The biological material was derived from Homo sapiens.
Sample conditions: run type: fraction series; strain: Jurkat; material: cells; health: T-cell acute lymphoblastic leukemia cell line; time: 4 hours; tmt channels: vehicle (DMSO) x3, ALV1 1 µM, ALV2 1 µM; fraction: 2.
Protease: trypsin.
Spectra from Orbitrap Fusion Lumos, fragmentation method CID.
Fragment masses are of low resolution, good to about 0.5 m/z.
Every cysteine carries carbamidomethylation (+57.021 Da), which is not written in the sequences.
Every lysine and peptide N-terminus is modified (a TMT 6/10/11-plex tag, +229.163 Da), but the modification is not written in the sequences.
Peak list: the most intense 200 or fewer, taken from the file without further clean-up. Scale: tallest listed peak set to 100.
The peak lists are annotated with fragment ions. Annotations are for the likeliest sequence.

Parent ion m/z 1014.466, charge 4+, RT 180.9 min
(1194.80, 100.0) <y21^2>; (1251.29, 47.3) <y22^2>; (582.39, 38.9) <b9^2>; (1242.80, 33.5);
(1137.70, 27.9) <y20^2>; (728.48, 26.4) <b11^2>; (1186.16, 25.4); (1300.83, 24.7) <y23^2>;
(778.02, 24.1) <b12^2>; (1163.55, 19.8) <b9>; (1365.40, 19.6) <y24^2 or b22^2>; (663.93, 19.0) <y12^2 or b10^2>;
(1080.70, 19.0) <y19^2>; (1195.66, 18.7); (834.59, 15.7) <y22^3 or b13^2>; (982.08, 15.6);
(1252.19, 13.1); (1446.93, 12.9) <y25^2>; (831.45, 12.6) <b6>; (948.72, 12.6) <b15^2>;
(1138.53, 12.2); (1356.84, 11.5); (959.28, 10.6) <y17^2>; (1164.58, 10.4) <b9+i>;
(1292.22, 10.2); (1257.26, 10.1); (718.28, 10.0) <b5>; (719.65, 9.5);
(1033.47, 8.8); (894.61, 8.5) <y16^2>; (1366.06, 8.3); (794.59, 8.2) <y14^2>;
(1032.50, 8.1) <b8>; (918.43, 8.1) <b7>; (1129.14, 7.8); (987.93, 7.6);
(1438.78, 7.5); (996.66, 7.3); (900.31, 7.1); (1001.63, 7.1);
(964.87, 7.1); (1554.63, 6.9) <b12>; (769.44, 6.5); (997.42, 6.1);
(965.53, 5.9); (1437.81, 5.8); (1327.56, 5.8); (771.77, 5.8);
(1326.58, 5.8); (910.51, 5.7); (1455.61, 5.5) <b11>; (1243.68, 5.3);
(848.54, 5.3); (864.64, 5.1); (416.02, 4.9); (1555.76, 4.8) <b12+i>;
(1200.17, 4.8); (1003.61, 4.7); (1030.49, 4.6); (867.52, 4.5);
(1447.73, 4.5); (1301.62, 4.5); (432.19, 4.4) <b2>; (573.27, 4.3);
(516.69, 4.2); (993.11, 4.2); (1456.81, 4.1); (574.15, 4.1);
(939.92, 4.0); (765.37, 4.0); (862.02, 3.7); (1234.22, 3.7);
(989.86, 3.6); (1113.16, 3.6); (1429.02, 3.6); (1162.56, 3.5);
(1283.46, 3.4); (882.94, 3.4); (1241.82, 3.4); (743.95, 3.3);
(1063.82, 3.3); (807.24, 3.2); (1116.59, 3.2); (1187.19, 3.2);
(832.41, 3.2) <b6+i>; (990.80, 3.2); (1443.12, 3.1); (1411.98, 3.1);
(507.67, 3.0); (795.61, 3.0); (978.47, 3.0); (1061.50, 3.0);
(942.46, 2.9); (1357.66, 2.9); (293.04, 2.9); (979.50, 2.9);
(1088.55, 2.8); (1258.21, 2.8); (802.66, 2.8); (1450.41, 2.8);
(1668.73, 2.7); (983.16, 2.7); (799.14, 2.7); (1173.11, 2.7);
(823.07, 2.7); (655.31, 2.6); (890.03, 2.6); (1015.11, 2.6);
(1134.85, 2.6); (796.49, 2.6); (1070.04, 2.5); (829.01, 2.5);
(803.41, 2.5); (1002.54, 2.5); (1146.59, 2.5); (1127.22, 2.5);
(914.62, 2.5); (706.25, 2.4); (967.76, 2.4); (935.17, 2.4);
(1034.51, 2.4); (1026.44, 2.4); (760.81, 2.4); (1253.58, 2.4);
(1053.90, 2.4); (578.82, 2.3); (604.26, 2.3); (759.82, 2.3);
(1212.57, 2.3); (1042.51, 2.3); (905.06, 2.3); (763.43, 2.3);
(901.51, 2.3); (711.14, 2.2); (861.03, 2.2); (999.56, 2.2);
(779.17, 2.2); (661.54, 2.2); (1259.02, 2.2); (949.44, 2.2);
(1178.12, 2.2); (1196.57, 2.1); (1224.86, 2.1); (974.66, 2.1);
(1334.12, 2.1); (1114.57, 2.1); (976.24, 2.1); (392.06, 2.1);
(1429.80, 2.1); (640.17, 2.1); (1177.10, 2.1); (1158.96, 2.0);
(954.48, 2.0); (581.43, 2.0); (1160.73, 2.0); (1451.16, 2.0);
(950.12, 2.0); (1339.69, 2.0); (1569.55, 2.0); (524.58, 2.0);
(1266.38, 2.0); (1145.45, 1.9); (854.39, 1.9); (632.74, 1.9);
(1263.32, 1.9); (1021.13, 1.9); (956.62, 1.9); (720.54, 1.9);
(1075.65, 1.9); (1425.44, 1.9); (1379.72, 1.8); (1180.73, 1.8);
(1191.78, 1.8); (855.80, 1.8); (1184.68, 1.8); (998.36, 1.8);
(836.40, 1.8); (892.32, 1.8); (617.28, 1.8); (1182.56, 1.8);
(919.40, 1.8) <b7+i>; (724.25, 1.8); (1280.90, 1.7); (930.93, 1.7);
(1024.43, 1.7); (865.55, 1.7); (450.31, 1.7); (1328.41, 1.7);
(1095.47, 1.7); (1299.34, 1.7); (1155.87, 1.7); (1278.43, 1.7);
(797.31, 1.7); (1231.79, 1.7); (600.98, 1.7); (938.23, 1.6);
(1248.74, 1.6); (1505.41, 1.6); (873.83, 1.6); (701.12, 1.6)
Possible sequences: {"AMN(deam)GNLSNMYEVLNNNEESLTCGIEQHTGENVSR": "80%", "AMNGN(deam)LSNMYEVLNNNEESLTCGIEQHTGENVSR": "15%"}
Taxon: Homo sapiens